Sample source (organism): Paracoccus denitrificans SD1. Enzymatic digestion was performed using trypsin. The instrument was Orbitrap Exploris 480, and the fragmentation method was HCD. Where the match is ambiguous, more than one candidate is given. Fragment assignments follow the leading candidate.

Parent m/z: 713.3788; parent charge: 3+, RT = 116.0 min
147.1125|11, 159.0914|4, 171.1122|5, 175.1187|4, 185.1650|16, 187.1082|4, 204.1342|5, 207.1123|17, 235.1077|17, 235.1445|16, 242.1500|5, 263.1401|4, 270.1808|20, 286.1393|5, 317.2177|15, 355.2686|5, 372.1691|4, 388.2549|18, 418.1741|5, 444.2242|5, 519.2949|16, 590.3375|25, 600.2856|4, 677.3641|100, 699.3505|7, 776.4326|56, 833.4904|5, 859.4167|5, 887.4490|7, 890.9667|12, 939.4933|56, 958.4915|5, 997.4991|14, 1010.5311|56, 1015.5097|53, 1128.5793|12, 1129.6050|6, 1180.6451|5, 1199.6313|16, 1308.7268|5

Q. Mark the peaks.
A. 147.1125 (y1) | 171.1122 (internal GI) | 187.1082 (internal VS) | 207.1123 (internal AY-CO) | 235.1077 (internal AY) | 235.1445 (internal YV-CO) | 242.1500 (internal LGA) | 263.1401 (internal YV) | 270.1808 (b3) | 317.2177 (y3) | 388.2549 (y4) | 519.2949 (y5) | 590.3375 (y6) | 677.3641 (y7) | 776.4326 (y8) | 887.4490 (b10) | 939.4933 (y9) | 958.4915 (b11) | 997.4991 (b12-H2O) | 1010.5311 (y10) | 1015.5097 (b12) | 1128.5793 (b13) | 1180.6451 (y12) | 1199.6313 (b14)

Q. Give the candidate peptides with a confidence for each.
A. VGILGAGMMGAGIAYVSAMAGIK
Confidence: near certain

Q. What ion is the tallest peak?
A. The m/z 677.3641 peak is y7, meaning the last 7 residues (SAMAGIK), charge 1+.

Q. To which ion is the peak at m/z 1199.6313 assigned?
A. What appears at m/z 1199.6313 is b14, namely the first 14 residues (VGILGAGMMGAGIA), charge 1+.